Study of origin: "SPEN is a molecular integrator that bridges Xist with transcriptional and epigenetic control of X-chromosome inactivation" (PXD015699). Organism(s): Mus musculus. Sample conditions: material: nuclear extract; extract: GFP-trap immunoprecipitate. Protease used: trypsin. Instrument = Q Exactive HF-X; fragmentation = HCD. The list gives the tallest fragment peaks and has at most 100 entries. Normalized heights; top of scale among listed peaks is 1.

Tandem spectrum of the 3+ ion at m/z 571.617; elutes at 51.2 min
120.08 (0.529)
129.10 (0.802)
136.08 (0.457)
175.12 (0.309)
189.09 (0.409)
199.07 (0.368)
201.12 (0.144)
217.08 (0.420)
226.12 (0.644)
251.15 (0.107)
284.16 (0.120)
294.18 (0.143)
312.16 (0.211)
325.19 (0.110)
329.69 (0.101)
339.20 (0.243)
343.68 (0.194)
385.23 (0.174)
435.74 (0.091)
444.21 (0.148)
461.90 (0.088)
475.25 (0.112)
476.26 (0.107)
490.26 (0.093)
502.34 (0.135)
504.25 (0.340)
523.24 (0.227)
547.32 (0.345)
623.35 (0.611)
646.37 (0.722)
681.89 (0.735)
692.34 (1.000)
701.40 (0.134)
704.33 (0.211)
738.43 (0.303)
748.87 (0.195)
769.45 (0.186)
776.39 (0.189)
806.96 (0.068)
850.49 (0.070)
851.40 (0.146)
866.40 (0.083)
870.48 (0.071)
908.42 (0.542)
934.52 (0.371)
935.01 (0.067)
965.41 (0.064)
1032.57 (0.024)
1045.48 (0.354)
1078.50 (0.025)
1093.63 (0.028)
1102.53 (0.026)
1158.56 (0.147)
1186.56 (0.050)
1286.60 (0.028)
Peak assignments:
mz,ion
175.12,y1
504.25,y5
704.33,y7
851.40,y8
908.42,y9
1045.48,y10
523.24,y10^2+
1158.56,y11
692.34,y13^2+
461.90,y13^3+
748.87,y14^2+
217.08,b2
199.07,b2-H2O
312.16,b3-H2O
189.09,a2
339.20,int LPQ
476.26,int PQLH
120.08,immonium F
Possible sequences:
  DTLPQLHGFAEGSGQR (confidence 99%)
Calculated monoisotopic mass: 1711.8278 Da; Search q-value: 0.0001; Protein: Dedicator of cytokinesis protein 6 (Dock6, Q8VDR9); Residues: 1207-1222; Measured neutral mass: 1711.829 Da; Residues the ladder does not order: D1-T2, P4-Q5, A10-E11, G12-Q15